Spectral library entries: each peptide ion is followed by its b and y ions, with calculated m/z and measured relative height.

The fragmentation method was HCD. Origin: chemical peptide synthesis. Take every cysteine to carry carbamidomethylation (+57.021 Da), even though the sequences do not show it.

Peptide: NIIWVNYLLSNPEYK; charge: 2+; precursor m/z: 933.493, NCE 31
1525.769|0.20 [y12]
1339.689|0.24 [y11]
1240.621|0.38 [y10]
1126.578|0.17 [y9]
963.515|0.22 [y8]
850.430|0.26 [y7]
737.346|0.36 [y6]
650.314|0.19 [y5]
626.366|0.05 [b5]
536.271|0.64 [y4]
527.298|0.16 [b4]
341.218|0.58 [b3]
310.176|0.12 [y2]
228.134|1.00 [b2]
147.113|0.05 [y1]

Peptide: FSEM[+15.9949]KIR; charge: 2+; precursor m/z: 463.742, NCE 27
779.408|0.42 [y6]
752.365|0.07 [b6]
692.376|0.49 [y5]
639.281|0.03 [b5]
563.333|0.27 [y4]
511.186|0.04 [b4]
416.298|0.15 [y3]
390.208|1.00 [y6^2+]
364.150|0.04 [b3]
346.692|0.17 [y5^2+]
288.203|0.13 [y2]
282.170|0.06 [y4^2+]
235.108|0.27 [b2]
175.119|0.22 [y1]

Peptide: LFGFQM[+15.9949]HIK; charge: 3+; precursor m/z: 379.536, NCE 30
876.440|0.45 [y7]
819.418|0.22 [y6]
672.350|0.75 [y5]
544.291|0.63 [y4]
512.258|0.28 [y8^2+]
438.723|0.94 [y7^2+]
410.213|0.56 [y6^2+]
397.256|0.68 [y3]
336.679|0.15 [y5^2+]
318.181|0.02 [b3]
261.160|0.17 [b2]
260.197|0.59 [y2]
147.113|1.00 [y1]

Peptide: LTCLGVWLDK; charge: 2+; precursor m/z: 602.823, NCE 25
1091.555|0.22 [y9]
1058.534|0.01 [b9]
990.508|1.00 [y8]
943.507|0.02 [b8]
830.477|0.50 [y7]
717.393|0.98 [y6]
660.372|0.10 [y5]
644.344|0.06 [b6]
561.303|0.30 [y4]
546.281|0.38 [y9^2+]
545.275|0.04 [b5]
495.758|0.72 [y8^2+]
488.254|0.11 [b4]
375.224|0.11 [y3]
375.170|0.28 [b3]
359.200|0.01 [y6^2+]
262.140|0.16 [y2]
215.139|0.53 [b2]
147.113|0.07 [y1]

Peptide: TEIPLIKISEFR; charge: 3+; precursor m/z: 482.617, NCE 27
1102.662|0.01 [y9]
1005.609|0.01 [y8]
892.525|0.03 [y7]
779.441|0.06 [y6]
672.898|0.07 [y11^2+]
667.403|0.01 [b6]
651.346|0.06 [y5]
608.377|0.49 [y10^2+]
554.318|0.01 [b5]
551.835|1.00 [y9^2+]
538.262|0.06 [y4]
503.308|0.03 [y8^2+]
451.230|0.01 [y3]
446.766|0.03 [y7^2+]
441.234|0.01 [b4]
390.224|0.03 [y6^2+]
344.182|0.06 [b3]
326.177|0.02 [y5^2+]
322.187|0.06 [y2]
231.098|0.50 [b2]
226.119|0.01 [y3^2+]
175.119|0.01 [y1]

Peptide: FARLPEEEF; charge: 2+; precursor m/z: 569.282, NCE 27
990.489|0.06 [y8]
972.479|0.96 [b8]
919.452|0.12 [y7]
843.436|1.00 [b7]
763.351|0.03 [y6]
714.393|0.42 [b6]
650.267|0.09 [y5]
585.351|0.04 [b5]
488.298|0.21 [b4]
486.743|0.36 [b8^2+]
424.171|0.02 [y3]
422.222|0.20 [b7^2+]
375.214|0.12 [b3]
357.700|0.06 [b6^2+]
295.129|0.08 [y2]
293.179|0.03 [b5^2+]
219.113|0.05 [b2]
166.086|0.78 [y1]